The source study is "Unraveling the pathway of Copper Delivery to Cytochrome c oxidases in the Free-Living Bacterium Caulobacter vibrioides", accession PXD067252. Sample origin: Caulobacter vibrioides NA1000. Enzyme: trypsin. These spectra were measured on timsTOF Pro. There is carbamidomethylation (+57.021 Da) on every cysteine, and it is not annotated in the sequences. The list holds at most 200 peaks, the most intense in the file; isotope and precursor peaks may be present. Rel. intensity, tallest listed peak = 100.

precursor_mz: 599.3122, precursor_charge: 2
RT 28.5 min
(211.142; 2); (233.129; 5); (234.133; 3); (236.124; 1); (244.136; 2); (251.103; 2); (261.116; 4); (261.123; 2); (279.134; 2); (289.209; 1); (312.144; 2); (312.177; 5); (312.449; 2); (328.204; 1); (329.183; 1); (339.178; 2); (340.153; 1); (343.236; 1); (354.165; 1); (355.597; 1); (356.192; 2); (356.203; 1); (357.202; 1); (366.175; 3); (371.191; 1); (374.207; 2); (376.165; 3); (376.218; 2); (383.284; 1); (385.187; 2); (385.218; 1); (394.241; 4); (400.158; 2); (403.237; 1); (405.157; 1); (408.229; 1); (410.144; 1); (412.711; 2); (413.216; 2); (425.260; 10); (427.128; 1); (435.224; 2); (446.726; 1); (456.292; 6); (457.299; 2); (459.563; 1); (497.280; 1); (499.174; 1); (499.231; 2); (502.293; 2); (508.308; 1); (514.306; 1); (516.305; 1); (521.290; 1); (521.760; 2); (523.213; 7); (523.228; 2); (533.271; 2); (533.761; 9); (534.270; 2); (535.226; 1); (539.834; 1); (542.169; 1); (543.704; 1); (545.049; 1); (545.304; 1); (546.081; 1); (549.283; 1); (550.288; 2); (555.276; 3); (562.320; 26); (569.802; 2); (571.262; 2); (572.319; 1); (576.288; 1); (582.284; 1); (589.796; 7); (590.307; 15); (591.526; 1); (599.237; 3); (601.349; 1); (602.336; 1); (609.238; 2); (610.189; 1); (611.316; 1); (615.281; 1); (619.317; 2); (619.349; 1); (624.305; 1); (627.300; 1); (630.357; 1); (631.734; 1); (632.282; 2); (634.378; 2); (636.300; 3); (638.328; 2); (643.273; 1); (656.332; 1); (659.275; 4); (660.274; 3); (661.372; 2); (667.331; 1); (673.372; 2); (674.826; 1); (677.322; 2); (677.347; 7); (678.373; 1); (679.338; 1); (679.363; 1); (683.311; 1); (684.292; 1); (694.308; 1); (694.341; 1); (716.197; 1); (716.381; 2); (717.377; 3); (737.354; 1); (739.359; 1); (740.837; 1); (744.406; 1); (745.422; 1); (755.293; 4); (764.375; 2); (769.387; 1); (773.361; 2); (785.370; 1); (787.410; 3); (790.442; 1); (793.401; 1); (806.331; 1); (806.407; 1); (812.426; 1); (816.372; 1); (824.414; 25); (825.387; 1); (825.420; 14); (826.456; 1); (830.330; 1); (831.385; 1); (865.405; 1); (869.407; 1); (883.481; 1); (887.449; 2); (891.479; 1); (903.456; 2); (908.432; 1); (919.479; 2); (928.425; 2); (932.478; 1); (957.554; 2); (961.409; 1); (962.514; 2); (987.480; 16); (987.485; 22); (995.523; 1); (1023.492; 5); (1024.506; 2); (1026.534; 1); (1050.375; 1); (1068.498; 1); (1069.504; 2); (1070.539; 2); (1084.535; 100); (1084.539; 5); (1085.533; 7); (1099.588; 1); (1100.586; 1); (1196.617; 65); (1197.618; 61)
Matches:
  LPYFDHIHR (firm)
Modified residues: none | Theoretical neutral mass: 1196.6091 Da | Error: +0.6 ppm | Matched intensity: 52% | Species: Caulobacter vibrioides | Residues whose order the peaks leave open: none
What each peak is: 312.18 = y2 | 425.26 = y3 | 562.32 = y4 | 677.35 = y5 | 339.18 = y5++ | 824.41 = y6 | 412.71 = y6++ | 987.48 = y7 | 1084.54 = y8 | 211.14 = b2 | 374.21 = b3 | 636.30 = b5 | 773.36 = b6 | 1023.49 = b8 | 408.23 = y3-NH3 | 806.41 = y6-H2O | 533.76 = y8-H2O++ | 356.19 = b3-H2O | 590.31 = p-H2O++ | 1197.62 = p | 233.13 = int(PY-CO) | 261.12 = int(PY) | 366.18 = int(DHI) | 400.16 = int(FDH) | 660.27 = int(PYFDH) | 413.22 = y6++ M+1 | 825.42 = y6 M+1 | 1085.53 = y8 M+1